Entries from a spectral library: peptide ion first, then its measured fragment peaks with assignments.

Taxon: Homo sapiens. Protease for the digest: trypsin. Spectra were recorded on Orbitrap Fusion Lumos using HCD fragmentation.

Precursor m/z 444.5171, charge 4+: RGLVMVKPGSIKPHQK
147.113 (0.09) "y1"
155.081 (0.08) "int PG"
159.092 (0.05)
175.119 (0.06)
178.242 (0.12)
185.165 (0.08)
200.619 (0.04)
203.121 (0.04)
224.103 (0.05) "int PGS-H2O"
228.170 (0.08) "int VK"
235.119 (0.22) "int PH"
239.150 (0.04)
240.134 (0.06)
242.113 (0.12) "int PGS"
255.145 (0.22) "y4(2+)"
257.161 (0.12) "y2-H2O"
258.145 (0.16) "y2-NH3"
266.125 (0.04) "int HQ"
275.171 (0.15) "y2"
299.219 (0.07) "a3"
309.192 (0.04)
311.826 (0.04)
324.145 (0.05)
327.202 (0.10)
327.214 (0.27) "b3"
331.194 (0.20) "y9(3+)"
331.208 (0.03)
337.187 (0.08)
355.197 (0.09) "int PGSI"
359.028 (0.09)
359.206 (0.06)
363.177 (0.10) "int PHQ"
368.177 (0.05)
370.208 (0.06) "int KPGS"
373.853 (0.10)
375.235 (0.04)
381.188 (0.05)
398.287 (0.13) "a4"
398.706 (0.05)
400.230 (0.17)
411.548 (0.05)
412.230 (0.16) "y3"
422.215 (0.04)
423.235 (0.11)
426.282 (0.56) "b4"
432.240 (0.09)
440.014 (0.08) "parent-H2O(4+)"
440.262 (0.10) "parent-NH3(4+)"
441.273 (0.05) "b8(2+)"
447.761 (0.15) "y8(2+)"
450.595 (0.03) "y12(3+)"
465.282 (0.04)
467.236 (0.15)
483.292 (0.17) "int PGSIK"
487.282 (0.17) "y9-H2O(2+)"
487.775 (0.07) "y9-NH3(2+)"
491.272 (0.10) "y4-H2O"
492.256 (0.06) "y4-NH3"
496.288 (1.00) "y9(2+)"
500.966 (0.13) "b14(3+)"
503.293 (0.10)
509.283 (0.77) "y4"
513.300 (0.06) "b10(2+)"
529.328 (0.16) "a5"
536.257 (0.09)
537.977 (0.04)
543.652 (0.06) "b15(3+)"
546.839 (0.06)
549.655 (0.12)
551.330 (0.03) "y10-H2O(2+)"
551.762 (0.05)
555.844 (0.27)
557.322 (0.70) "b5"
560.275 (0.08)
560.335 (0.21) "y10(2+)"
563.293 (0.07)
567.779 (0.04)
569.842 (0.09) "b11(2+)"
593.315 (0.04)
609.869 (0.09) "y11(2+)"
616.377 (0.04)
620.351 (0.05) "y5-NH3"
628.396 (0.67) "a6"
633.889 (0.09) "b12(2+)"
634.330 (0.06)
637.377 (0.13) "y5"
656.391 (0.87) "b6"
673.417 (0.20)
675.389 (0.07) "y12(2+)"
699.320 (0.05)
717.403 (0.15)
767.459 (0.04) "b7-NH3"
770.357 (0.05)
784.485 (0.48) "b7"
796.405 (0.11)
837.493 (0.06) "y7"
845.462 (0.08)
863.472 (0.07)
894.514 (0.14) "y8"
991.567 (0.26) "y9"
Certainty: near certain